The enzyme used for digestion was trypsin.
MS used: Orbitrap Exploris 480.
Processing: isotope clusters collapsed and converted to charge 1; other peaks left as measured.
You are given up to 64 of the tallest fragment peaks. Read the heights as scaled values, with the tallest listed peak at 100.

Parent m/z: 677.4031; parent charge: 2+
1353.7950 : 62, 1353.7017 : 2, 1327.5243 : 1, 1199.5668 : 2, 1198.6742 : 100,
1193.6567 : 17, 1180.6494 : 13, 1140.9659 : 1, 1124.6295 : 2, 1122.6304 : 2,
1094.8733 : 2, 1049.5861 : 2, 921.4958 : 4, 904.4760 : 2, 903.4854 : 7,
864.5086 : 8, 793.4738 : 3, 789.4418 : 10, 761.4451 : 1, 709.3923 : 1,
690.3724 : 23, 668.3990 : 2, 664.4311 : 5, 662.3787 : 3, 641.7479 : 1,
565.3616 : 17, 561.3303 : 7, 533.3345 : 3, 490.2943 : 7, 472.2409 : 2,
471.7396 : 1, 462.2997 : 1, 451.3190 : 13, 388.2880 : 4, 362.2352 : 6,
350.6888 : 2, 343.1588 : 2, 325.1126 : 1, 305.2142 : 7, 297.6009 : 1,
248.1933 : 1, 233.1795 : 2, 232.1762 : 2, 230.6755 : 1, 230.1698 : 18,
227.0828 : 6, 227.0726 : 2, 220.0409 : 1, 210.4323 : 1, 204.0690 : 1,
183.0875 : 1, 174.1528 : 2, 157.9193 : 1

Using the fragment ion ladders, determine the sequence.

Precursor m/z 677.4031, charge 2+, neutral mass 1352.792 Da.

The y ladder begins at 19.018 (water plus a proton) and is read from the C-terminus:
y1 451.3190: +432.3012 = K(+304.21)
y2 565.3616: +114.0426 = N
y3 664.4311: +99.0695 = V
y4 793.4738: +129.0427 = E
y5 864.5086: +71.0348 = A
Gap between the last y ion and the whole peptide (MH+): 489.29 = maybe A + N, or G + Q, after taking off the terminal +304.21; order not shown

Series: b; read from: N-terminus; start: a proton (1.007):
b1 362.2352: +361.2279 = G with the terminal +304.21
b2 490.2943: +128.0591 = Q
b3 561.3303: +71.0360 = A
b4 690.3724: +129.0421 = E
b5 789.4418: +99.0694 = V
b6 903.4854: +114.0436 = N
The gap from the last b ion to the whole peptide (MH+, less water) is 432.30, which corresponds to K(+304.21)

Match: (tmtpro)-GQAEVNK(tmtpro), calculated mass 1352.791 Da.

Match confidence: 99%
Marked peaks: y1 = 451.3190, y2 = 565.3616, y3 = 664.4311, y4 = 793.4738, y5 = 864.5086, b1 = 362.2352, b2 = 490.2943, b3 = 561.3303, b4 = 690.3724, b5 = 789.4418, b6 = 903.4854, a2 = 462.2997, a3 = 533.3345, a4 = 662.3787, a5 = 761.4451, parent-H2O²⁺ = 668.3990, parent = 1353.7950, internal-EVN = 343.1588, intact tag = 305.2142